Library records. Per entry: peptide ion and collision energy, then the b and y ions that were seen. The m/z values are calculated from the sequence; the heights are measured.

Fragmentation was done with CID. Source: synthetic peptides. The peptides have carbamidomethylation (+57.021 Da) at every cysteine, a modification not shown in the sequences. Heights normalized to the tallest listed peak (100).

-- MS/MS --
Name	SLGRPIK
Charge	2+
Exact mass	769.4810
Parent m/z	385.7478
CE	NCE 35
Product m/z | Rel. Int. | Annotation
---: | ---: | ---:
147.113 | 11 | y1
201.123 | 20 | b2
256.153 | 2 | b5^2+
257.179 | 1 | y4^2+
258.145 | 2 | b3
260.197 | 1 | y2
285.690 | 8 | y5^2+
312.695 | 3 | b6^2+
342.232 | 16 | y6^2+
357.250 | 17 | y3
414.246 | 9 | b4
511.299 | 1 | b5
513.351 | 4 | y4
570.372 | 100 | y5
624.383 | 34 | b6
683.456 | 1 | y6

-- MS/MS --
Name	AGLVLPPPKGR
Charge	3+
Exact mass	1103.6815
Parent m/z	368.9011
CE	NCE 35
Product m/z | Rel. Int. | Annotation
---: | ---: | ---:
129.066 | 7 | b2
175.119 | 6 | y1
229.148 | 1 | y4^2+
232.140 | 1 | y2
242.150 | 18 | b3
277.674 | 4 | y5^2+
326.200 | 100 | y6^2+
341.218 | 22 | b4
360.235 | 41 | y3
382.742 | 80 | y7^2+
432.277 | 76 | y8^2+
437.281 | 1 | b9^2+
454.302 | 6 | b5
457.288 | 1 | y4
465.792 | 4 | b10^2+
488.819 | 39 | y9^2+
517.329 | 22 | y10^2+
551.355 | 1 | b6
554.341 | 2 | y5
648.408 | 1 | b7
651.394 | 2 | y6
745.461 | 1 | b8
863.546 | 1 | y8

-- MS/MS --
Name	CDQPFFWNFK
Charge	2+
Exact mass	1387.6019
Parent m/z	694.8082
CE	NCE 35
Product m/z | Rel. Int. | Annotation
---: | ---: | ---:
276.065 | 11 | b2
294.181 | 4 | y2
371.190 | 1 | y5^2+
404.123 | 39 | b3
408.224 | 16 | y3
444.724 | 1 | y6^2+
493.250 | 2 | y7^2+
501.176 | 1 | b4
557.279 | 6 | y8^2+
594.303 | 35 | y4
648.245 | 7 | b5
741.372 | 17 | y5
795.313 | 14 | b6
888.440 | 6 | y6
981.392 | 9 | b7
985.493 | 100 | y7
1095.435 | 4 | b8
1113.552 | 9 | y8
1228.579 | 1 | y9
1242.504 | 3 | b9

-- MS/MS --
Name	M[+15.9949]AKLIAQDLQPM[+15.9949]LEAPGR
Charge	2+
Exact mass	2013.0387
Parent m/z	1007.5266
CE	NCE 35
Product m/z | Rel. Int. | Annotation
---: | ---: | ---:
329.193 | 10 | y3
347.175 | 2 | b3
400.230 | 17 | y4
460.259 | 6 | b4
500.778 | 1 | b9^2+
507.755 | 1 | y9^2+
529.273 | 6 | y5
564.298 | 1 | y10^2+
573.343 | 13 | b5
613.334 | 1 | b11^2+
621.811 | 1 | y11^2+
642.357 | 4 | y6
644.380 | 7 | b6
685.840 | 1 | y12^2+
686.852 | 1 | b12^2+
721.359 | 1 | y13^2+
743.394 | 1 | b13^2+
772.439 | 7 | b7
777.901 | 1 | y14^2+
789.392 | 2 | y7
807.915 | 1 | b14^2+
834.443 | 1 | y15^2+
843.434 | 1 | b15^2+
886.445 | 100 | y8
887.466 | 57 | b8
891.960 | 1 | b16^2+
920.471 | 2 | b17^2+
934.009 | 7 | y17^2+
1000.550 | 2 | b9
1014.504 | 6 | y9
1127.588 | 34 | y10
1128.608 | 66 | b10
1225.661 | 2 | b11
1242.615 | 20 | y11
1370.673 | 16 | y12
1372.696 | 2 | b12
1441.710 | 40 | y13
1485.780 | 3 | b13
1554.794 | 16 | y14
1614.823 | 11 | b14
1667.879 | 9 | y15
1685.860 | 14 | b15
1782.913 | 1 | b16
1795.974 | 1 | y16
1839.934 | 1 | b17
1867.011 | 1 | y17

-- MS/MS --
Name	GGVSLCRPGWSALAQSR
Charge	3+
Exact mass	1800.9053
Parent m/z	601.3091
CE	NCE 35
Product m/z | Rel. Int. | Annotation
---: | ---: | ---:
175.119 | 1 | y1
214.119 | 3 | b3
231.127 | 1 | y4^2+
262.151 | 2 | y2
287.669 | 1 | y5^2+
301.151 | 3 | b4
323.188 | 1 | y6^2+
365.687 | 1 | b7^2+
366.704 | 1 | y7^2+
390.210 | 7 | y3
414.213 | 11 | b8^2+
414.235 | 11 | b5
459.743 | 2 | y8^2+
461.247 | 24 | y4
488.254 | 4 | y9^2+
535.764 | 17 | b10^2+
536.780 | 10 | y10^2+
574.265 | 18 | b6
574.331 | 18 | y5
579.280 | 15 | b11^2+
614.798 | 29 | b12^2+
614.831 | 29 | y11^2+
645.368 | 10 | y6
671.340 | 28 | b13^2+
694.846 | 100 | y12^2+
706.859 | 9 | b14^2+
730.366 | 8 | b7
732.400 | 12 | y7
751.388 | 32 | y13^2+
770.888 | 4 | b15^2+
794.904 | 95 | y14^2+
814.404 | 6 | b16^2+
827.419 | 2 | b8
844.438 | 3 | y15^2+
884.441 | 1 | b9
918.479 | 1 | y8
975.501 | 1 | y9
1070.520 | 2 | b10
1072.553 | 2 | y10
1157.552 | 1 | b11
1228.589 | 1 | b12
1228.655 | 1 | y11

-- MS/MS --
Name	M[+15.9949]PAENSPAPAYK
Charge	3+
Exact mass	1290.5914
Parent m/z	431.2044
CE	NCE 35
Product m/z | Rel. Int. | Annotation
---: | ---: | ---:
147.113 | 4 | y1
239.637 | 72 | y4^2+
245.095 | 9 | b2
275.155 | 3 | y5^2+
310.176 | 5 | y2
316.133 | 5 | b3
323.682 | 64 | y6^2+
367.198 | 8 | y7^2+
381.213 | 12 | y3
445.175 | 10 | b4
478.266 | 100 | y4
488.740 | 4 | y9^2+
524.259 | 5 | y10^2+
549.303 | 31 | y5
559.218 | 66 | b5
572.785 | 7 | y11^2+
646.250 | 42 | b6
646.356 | 42 | y6
733.388 | 1 | y7
743.303 | 2 | b7
814.340 | 1 | b8
911.393 | 1 | b9
982.430 | 1 | b10

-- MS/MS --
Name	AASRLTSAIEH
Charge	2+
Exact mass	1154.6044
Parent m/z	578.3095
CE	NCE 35
Product m/z | Rel. Int. | Annotation
---: | ---: | ---:
230.114 | 1 | b3
250.153 | 2 | b5^2+
285.119 | 10 | y2
329.164 | 1 | y6^2+
344.193 | 1 | b7^2+
379.711 | 2 | b8^2+
386.215 | 3 | b4
398.203 | 5 | y3
436.253 | 1 | b9^2+
463.756 | 1 | y8^2+
469.241 | 3 | y4
499.299 | 2 | b5
500.775 | 1 | b10^2+
507.272 | 4 | y9^2+
542.791 | 1 | y10^2+
556.273 | 10 | y5
600.346 | 5 | b6
657.320 | 3 | y6
687.378 | 3 | b7
758.416 | 18 | b8
770.404 | 2 | y7
871.500 | 53 | b9
926.505 | 1 | y8
1000.542 | 100 | b10
1013.537 | 1 | y9
1084.575 | 1 | y10

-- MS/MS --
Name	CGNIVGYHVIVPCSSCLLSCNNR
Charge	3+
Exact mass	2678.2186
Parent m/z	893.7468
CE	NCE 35
Product m/z | Rel. Int. | Annotation
---: | ---: | ---:
282.121 | 1 | y4^2+
289.162 | 1 | y2
332.102 | 1 | b3
382.179 | 1 | y6^2+
403.205 | 2 | y3
445.186 | 2 | b4
451.203 | 2 | b8^2+
500.737 | 3 | b9^2+
518.737 | 2 | y8^2+
544.255 | 1 | b5
557.279 | 5 | b10^2+
562.253 | 1 | y9^2+
563.235 | 6 | y4
601.276 | 1 | b6
605.769 | 2 | y10^2+
606.813 | 7 | b11^2+
650.267 | 22 | y5
655.340 | 2 | b12^2+
685.784 | 3 | y11^2+
734.310 | 100 | y12^2+
735.355 | 18 | b13^2+
763.352 | 12 | y6
764.340 | 8 | b7
778.871 | 5 | b14^2+
783.845 | 10 | y13^2+
822.387 | 5 | b15^2+
840.387 | 10 | y14^2+
876.436 | 31 | y7
901.398 | 2 | b8
902.402 | 2 | b16^2+
958.944 | 7 | b17^2+
1000.467 | 4 | b9
1015.486 | 24 | b18^2+
1036.466 | 4 | y8
1059.002 | 6 | b19^2+
1068.493 | 8 | y18^2+
1113.551 | 8 | b10
1118.027 | 6 | y19^2+
1123.498 | 3 | y9
1139.018 | 2 | b20^2+
1174.569 | 3 | y20^2+
1196.039 | 6 | b21^2+
1210.530 | 9 | y10
1212.619 | 55 | b11
1231.590 | 1 | y21^2+
1253.061 | 2 | b22^2+
1309.672 | 1 | b12
1370.561 | 2 | y11
1467.614 | 8 | y12
1469.703 | 3 | b13
1556.735 | 1 | b14
1566.682 | 2 | y13
1643.767 | 1 | b15

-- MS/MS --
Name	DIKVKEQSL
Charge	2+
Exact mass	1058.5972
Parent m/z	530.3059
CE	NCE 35
Product m/z | Rel. Int. | Annotation
---: | ---: | ---:
219.134 | 5 | y2
229.118 | 4 | b2
347.193 | 2 | y3
352.203 | 1 | y6^2+
357.213 | 4 | b3
416.250 | 63 | y7^2+
421.243 | 2 | b7^2+
456.282 | 16 | b4
464.759 | 9 | b8^2+
472.792 | 100 | y8^2+
476.235 | 2 | y4
584.377 | 2 | b5
604.330 | 15 | y5
703.398 | 34 | y6
713.419 | 2 | b6
831.493 | 15 | y7
841.478 | 4 | b7
928.510 | 1 | b8

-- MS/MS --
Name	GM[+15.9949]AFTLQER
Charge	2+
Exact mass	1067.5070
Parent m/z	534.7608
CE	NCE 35
Product m/z | Rel. Int. | Annotation
---: | ---: | ---:
175.119 | 5 | y1
205.064 | 30 | b2
273.156 | 1 | y4^2+
276.101 | 33 | b3
304.162 | 22 | y2
397.214 | 1 | y6^2+
423.170 | 37 | b4
432.220 | 43 | y3
506.250 | 12 | y8^2+
524.217 | 15 | b5
545.304 | 36 | y4
637.301 | 15 | b6
646.352 | 86 | y5
765.360 | 11 | b7
793.420 | 71 | y6
864.457 | 100 | y7
894.403 | 7 | b8

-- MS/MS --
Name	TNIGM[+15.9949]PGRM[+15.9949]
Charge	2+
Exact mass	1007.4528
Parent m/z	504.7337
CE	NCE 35
Product m/z | Rel. Int. | Annotation
---: | ---: | ---:
166.053 | 2 | y1
216.098 | 39 | b2
312.136 | 2 | y5^2+
322.154 | 2 | y2
329.182 | 15 | b3
379.176 | 1 | y3
386.203 | 5 | b4
397.188 | 13 | y7^2+
422.211 | 2 | b8^2+
454.210 | 5 | y8^2+
476.229 | 100 | y4
533.239 | 34 | b5
623.264 | 12 | y5
630.292 | 1 | b6
680.285 | 70 | y6
687.313 | 1 | b7
793.370 | 33 | y7
843.414 | 9 | b8
907.412 | 1 | y8